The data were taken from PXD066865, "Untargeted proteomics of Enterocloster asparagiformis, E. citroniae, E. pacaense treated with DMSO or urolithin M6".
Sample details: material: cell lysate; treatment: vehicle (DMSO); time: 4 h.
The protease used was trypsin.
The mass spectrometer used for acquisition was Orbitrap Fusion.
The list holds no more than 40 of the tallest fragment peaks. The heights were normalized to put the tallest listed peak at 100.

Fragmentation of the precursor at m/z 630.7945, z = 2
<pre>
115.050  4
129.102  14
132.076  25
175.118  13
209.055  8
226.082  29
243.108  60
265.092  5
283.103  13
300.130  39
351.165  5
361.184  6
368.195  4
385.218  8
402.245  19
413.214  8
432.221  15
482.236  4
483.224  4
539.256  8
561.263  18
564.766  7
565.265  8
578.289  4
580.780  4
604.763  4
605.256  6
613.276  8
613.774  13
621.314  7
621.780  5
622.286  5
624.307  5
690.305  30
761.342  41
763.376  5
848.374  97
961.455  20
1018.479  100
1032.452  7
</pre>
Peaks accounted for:
y1 +R	175.12
y3 +GE	361.18
y4 +A	432.22
y5 +E	561.26
y6 +E	690.31
y7 +A	761.34
y8 +S	848.37
y9 +L	961.46
y10 +G	1018.48
b2 +NQ	243.11
b3 +G	300.13
b4 +L	413.21
y11-H2O++	564.77
b2-NH3	226.08
b3-NH3	283.10
b5-H2O	482.24
b5-NH3	483.22
a4	385.22
precursor-NH3++	622.29
y11-H2O++ 13C	565.27
Leading candidate: NQGLSAEEAGER, firm, 99%
PTMs: none; Elemental formula: C49H81N17O22; Bond coverage: 9 of 11; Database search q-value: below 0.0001; Protein: Energy-coupling factor transporter ATP-binding protein EcfA2 (CLOSTASPAR_00948, C0CVE5); Protein's organism: [Clostridium] asparagiforme; Observed mass: 1259.574 Da; Order not fixed by the main ion series: N1-Q2, G10-E11